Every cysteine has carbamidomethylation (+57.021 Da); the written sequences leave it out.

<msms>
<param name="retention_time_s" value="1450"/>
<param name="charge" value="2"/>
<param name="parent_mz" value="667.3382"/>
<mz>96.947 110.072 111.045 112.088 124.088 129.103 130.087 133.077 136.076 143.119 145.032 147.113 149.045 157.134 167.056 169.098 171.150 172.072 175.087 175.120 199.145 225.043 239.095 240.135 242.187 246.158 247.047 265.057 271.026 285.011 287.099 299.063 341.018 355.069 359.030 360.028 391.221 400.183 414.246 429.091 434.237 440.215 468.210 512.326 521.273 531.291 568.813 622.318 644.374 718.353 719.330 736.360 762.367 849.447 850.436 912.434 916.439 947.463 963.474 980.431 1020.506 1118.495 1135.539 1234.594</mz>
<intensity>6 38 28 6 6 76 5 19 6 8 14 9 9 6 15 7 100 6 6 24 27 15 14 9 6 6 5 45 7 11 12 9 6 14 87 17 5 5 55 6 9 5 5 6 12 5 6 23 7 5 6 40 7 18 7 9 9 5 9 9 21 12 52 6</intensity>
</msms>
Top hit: VVDGNLNTSSTAR [confident]
Modified residues: none; Chemical formula: C53H92N18O22; Explained intensity: 36%; Bonds covered: 10 of 12; Protein: S-layer protein (KsCSTR_09970, A0A6G7GLF5); Residues: 529-541; Observed mass: 1332.662 Da
Ions assigned:
171.150  a2+
1135.539  y11+
736.360  y7+
199.145  b2+
175.120  y1+
622.318  y6+
1020.506  y10+
849.447  y8+
521.273  y5+
287.099  DGN internal
434.237  y4+
719.330  y7-NH3+
112.088  imm. R-NH3
1234.594  y12+
246.158  y2+
718.353  y7-H2O+
400.183  DGNL internal
468.210  b5-NH3+

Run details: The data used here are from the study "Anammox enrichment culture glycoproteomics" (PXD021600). The study's record names Candidatus Kuenenia stuttgartensis and Candidatus Brocadia sapporoensis. Sample conditions: material: enrichment culture biomass. The sample was digested using trypsin. MS/MS on Q Exactive, fragmentation by HCD.